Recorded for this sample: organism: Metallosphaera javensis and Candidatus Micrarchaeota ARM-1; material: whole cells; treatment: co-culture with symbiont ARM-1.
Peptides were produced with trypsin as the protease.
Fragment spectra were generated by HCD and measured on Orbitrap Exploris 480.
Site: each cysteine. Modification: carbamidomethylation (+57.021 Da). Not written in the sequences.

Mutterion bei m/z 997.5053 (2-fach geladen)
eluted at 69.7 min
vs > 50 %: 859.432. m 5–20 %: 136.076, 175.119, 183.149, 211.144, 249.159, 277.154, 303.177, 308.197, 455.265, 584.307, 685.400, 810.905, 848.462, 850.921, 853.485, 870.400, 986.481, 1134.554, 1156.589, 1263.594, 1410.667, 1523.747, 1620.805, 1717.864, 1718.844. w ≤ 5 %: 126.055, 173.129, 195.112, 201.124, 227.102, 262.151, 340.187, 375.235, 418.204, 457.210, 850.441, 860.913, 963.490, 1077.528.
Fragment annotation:
ion	m/z
y1	175.12
y2	262.15
y3	375.24
y6	685.40
y7	848.46
y8	963.49
y9	1077.53
y10	1134.55
y11	1263.59
y12	1410.67
y13	1523.75
y14	1620.81
y14^2+	810.91
y15	1717.86
y15^2+	859.43
b2	277.15
y15-NH3^2+	850.92
a2	249.16
int IS-CO	173.13
int LP-CO	183.15
int PP	195.11
int IS	201.12
int LP	211.14
int LPP	308.20
int PPIF	455.27
int PPIFE	584.31
Imm-Y	136.08
Assignment: YLPPIFEGNDYPNVISR
Certainty: very strong
Mods: none
Formula: C93H136N22O27
Monoisotopic mass: 1992.9945 Da
Precursor error: +0.8 ppm
Intensity explained: 82%
Bonds covered: 13 of 16
Measured neutral mass: 1992.996 Da
Residues the ladder does not order: Y1-L2, P12-V14